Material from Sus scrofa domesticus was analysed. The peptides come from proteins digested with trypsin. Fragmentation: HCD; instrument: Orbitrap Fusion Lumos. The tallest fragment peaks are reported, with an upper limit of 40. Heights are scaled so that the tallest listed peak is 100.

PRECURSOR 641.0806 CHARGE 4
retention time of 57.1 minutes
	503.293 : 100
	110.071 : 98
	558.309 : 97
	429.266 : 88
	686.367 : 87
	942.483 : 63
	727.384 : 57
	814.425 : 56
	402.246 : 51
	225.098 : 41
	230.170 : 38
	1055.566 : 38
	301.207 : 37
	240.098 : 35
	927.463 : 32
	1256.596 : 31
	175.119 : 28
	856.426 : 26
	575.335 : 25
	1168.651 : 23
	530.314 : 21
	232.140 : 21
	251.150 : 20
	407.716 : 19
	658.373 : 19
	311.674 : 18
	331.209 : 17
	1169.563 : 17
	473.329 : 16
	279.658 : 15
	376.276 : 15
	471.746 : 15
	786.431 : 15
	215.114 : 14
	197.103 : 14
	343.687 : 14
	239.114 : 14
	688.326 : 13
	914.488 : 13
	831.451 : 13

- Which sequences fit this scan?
  [+229.1629]-AQEQQQLIHSNQAESHTAVGR
Estimated probability: 99%

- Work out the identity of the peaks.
  503.293  y5
110.071  immonium H
558.309  b3
429.266  b2
686.367  b4
942.483  b6
727.384  y7
814.425  b5
402.246  y4
225.098  int HS
230.170  tag ion
1055.566  b7
301.207  b1
927.463  y9
1256.596  y12
175.119  y1
856.426  y8
1168.651  b8
530.314  a3
232.140  y2
251.150  int IH
658.373  a4
311.674  y6-18^2
331.209  y3
1169.563  y11
786.431  a5
215.114  y2-17
197.103  int HS-28
239.114  int HT
688.326  y13-18^2
914.488  a6

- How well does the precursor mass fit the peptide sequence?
  Theoretical m/z 641.0809; mass error -0.5 ppm.

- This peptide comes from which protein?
  Multimerin-1 (MMRN1, A0A4X1U7T7), residues 272 to 292.